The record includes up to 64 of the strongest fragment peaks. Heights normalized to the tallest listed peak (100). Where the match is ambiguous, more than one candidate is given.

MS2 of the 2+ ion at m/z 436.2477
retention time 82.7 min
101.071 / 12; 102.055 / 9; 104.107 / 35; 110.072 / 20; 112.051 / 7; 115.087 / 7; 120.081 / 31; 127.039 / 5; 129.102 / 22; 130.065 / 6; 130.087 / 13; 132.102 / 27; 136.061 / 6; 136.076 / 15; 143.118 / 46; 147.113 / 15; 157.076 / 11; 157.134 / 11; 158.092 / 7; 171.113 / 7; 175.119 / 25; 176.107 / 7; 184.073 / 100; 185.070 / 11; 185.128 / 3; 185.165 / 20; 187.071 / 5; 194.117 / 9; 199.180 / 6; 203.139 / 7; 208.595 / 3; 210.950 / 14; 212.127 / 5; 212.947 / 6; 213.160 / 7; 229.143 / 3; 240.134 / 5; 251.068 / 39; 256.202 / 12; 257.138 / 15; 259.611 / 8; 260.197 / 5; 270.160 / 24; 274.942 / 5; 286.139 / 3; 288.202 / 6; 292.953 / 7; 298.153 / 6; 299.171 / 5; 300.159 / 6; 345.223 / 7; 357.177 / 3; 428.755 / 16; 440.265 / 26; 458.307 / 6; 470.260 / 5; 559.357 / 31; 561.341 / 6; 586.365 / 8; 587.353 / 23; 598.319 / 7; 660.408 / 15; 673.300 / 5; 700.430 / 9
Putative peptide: LADGLQAAI
Estimated confidence: 0.90
Modified residues: none
Formula: C38H66N10O13
Precursor mass error: -0.3 ppm
Backbone bonds with an ion: 6 of 8
Protein's organism: Chlorella vulgaris
Observed mass: 870.481 Da
Stretches of unproven order: L1-A2, D3-G4
Annotated peaks:
101.071 / 12 imm Q; 102.055 / 9 ?; 104.107 / 35 ?; 110.072 / 20 ?; 112.051 / 7 ?; 115.087 / 7 ?; 120.081 / 31 ?; 127.039 / 5 ?; 129.102 / 22 ?; 130.065 / 6 ?; 130.087 / 13 ?; 132.102 / 27 y1; 136.061 / 6 ?; 136.076 / 15 ?; 143.118 / 46 ?; 147.113 / 15 ?; 157.076 / 11 ?; 157.134 / 11 a2; 158.092 / 7 ?; 171.113 / 7 ?; 175.119 / 25 ?; 176.107 / 7 ?; 184.073 / 100 ?; 185.070 / 11 ?; 185.128 / 3 b2; 185.165 / 20 ?; 187.071 / 5 ?; 194.117 / 9 ?; 199.180 / 6 ?; 203.139 / 7 y2; 208.595 / 3 ?; 210.950 / 14 ?; 212.127 / 5 ?; 212.947 / 6 ?; 213.160 / 7 ?; 229.143 / 3 ?; 240.134 / 5 ?; 251.068 / 39 ?; 256.202 / 12 ?; 257.138 / 15 ?; 259.611 / 8 ?; 260.197 / 5 ?; 270.160 / 24 ?; 274.942 / 5 ?; 286.139 / 3 ?; 288.202 / 6 ?; 292.953 / 7 ?; 298.153 / 6 ?; 299.171 / 5 ?; 300.159 / 6 ?; 345.223 / 7 ?; 357.177 / 3 b4; 428.755 / 16 ?; 440.265 / 26 ?; 458.307 / 6 ?; 470.260 / 5 b5; 559.357 / 31 ?; 561.341 / 6 ?; 586.365 / 8 ?; 587.353 / 23 ?; 598.319 / 7 b6; 660.408 / 15 ?; 673.300 / 5 ?; 700.430 / 9 ?

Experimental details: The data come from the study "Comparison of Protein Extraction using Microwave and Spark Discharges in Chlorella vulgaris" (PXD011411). Origin (species): Chlorella vulgaris. Sample details: material: whole cells; treatment: spark discharge; extract: pellet; time: directly processed. Proteolysis was carried out with trypsin. Mass spectrometer Q Exactive, fragmentation HCD.